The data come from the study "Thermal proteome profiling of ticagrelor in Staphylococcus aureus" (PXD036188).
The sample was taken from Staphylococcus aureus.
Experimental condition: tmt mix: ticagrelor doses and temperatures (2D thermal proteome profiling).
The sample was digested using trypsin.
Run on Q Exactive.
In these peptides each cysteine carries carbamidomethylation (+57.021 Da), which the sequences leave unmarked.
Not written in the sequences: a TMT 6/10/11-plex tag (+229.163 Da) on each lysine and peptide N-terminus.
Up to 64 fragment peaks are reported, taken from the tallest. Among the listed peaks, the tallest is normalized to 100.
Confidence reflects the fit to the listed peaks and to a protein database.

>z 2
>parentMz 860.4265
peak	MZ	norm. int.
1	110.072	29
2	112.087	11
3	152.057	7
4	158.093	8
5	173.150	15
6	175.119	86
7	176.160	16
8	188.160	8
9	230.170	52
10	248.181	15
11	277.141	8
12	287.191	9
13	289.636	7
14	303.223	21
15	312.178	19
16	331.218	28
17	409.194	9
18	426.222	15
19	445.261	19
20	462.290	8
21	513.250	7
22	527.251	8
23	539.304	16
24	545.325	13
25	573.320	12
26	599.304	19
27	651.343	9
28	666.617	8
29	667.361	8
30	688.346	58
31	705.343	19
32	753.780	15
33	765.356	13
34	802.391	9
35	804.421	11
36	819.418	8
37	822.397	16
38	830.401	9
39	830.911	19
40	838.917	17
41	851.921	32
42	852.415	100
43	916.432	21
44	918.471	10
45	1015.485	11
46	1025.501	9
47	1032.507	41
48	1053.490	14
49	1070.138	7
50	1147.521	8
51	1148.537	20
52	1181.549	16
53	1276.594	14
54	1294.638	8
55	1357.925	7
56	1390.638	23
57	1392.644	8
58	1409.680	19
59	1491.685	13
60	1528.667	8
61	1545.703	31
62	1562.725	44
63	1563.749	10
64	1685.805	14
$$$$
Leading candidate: TNQDNNHQLNHR
Confidence in the match: high
Also possible: none in contention
Molecular formula: C66[13C]4H111N26[15N]O24; Calculated monoisotopic mass: 1718.8400 Da; Explained intensity: 51%; Observed mass: 1718.838 Da; Order not fixed by the main ion series: none
Ions assigned: H immonium at 110.072, R-NH3 immonium at 112.087, y1-NH3 at 158.093, y1 at 175.119, cleaved tag at 230.170, a1 at 303.223, y2 at 312.178, b1 at 331.218, y3-NH3 at 409.194, y3 at 426.222, b2 at 445.261, b7 2+ at 527.251, y4 at 539.304, a3 at 545.325, b3 at 573.320, y5 at 667.361, b4 at 688.346, b5 at 802.391, y6 at 804.421, prec-NH3 2+ at 851.921, b6 at 916.432, y7 at 918.471, y8-NH3 at 1015.485, a7 at 1025.501, y8 at 1032.507, b7 at 1053.490, b8 at 1181.549, b9 at 1294.638